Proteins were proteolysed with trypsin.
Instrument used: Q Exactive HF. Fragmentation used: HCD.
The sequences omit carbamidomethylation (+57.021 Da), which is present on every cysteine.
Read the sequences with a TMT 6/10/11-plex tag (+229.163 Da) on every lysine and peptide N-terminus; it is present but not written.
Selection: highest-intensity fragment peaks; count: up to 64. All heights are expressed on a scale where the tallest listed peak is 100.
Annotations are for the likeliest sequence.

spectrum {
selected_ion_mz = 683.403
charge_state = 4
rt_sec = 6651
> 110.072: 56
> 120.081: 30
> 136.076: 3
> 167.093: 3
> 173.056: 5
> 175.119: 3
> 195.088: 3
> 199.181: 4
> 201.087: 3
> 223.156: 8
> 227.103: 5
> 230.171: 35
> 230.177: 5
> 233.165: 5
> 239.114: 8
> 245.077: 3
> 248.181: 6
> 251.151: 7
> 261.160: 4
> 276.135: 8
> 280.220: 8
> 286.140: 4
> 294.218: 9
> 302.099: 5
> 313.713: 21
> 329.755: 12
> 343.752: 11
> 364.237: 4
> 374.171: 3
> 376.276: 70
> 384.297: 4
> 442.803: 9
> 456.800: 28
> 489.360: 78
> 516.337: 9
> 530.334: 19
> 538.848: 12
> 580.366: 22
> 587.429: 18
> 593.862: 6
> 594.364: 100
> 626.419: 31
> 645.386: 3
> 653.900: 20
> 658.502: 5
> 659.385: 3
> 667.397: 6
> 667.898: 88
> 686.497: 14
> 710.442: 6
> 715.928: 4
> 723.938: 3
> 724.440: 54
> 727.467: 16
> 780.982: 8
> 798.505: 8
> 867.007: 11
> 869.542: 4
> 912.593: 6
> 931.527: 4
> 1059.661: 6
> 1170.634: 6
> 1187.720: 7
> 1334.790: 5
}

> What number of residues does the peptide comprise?
A total of 18 residues.

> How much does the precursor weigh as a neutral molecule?
2729.583 Da. Working: subtract the proton mass 1.00728 from the m/z, then multiply by 4.

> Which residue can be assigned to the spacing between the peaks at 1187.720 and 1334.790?
The distance between the peaks is 147.070, which fits the residue mass of phenylalanine (F), 147.068.

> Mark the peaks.
376.276: y1; 489.360: y2; 626.419: y3; 313.713: y3^2+; 727.467: y4; 364.237: y4^2+; 798.505: y5; 869.542: y6; 1170.634: y9; 587.429: b1; 294.218: b1^2+; 686.497: b2; 343.752: b2^2+; 912.593: b4; 456.800: b4^2+; 1059.661: b5; 530.334: b5^2+; 1187.720: b6; 594.364: b6^2+; 1334.790: b7; 667.898: b7^2+; 724.440: b8^2+; 780.982: b9^2+; 867.007: b11^2+; 931.527: b12^2+; 710.442: y4-17; 659.385: b7-17^2+; 715.928: b8-17^2+; 658.502: a2; 173.056: int GD; 201.087: int EA; 223.156: int HL-28; 227.103: int PE; 233.165: int FL-28; 239.114: int TH; 245.077: int DE; 251.151: int HL; 261.160: int FL; 276.135: int FQ; 286.140: int IGD; 302.099: int GDE; 374.171: int PEF; 110.072: Imm-H; 120.081: Imm-F; 230.171: tag ion

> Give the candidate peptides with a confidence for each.
KVPEFQFLIGDEAATHLK [confident, 99%]

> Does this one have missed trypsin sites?
1: after K1.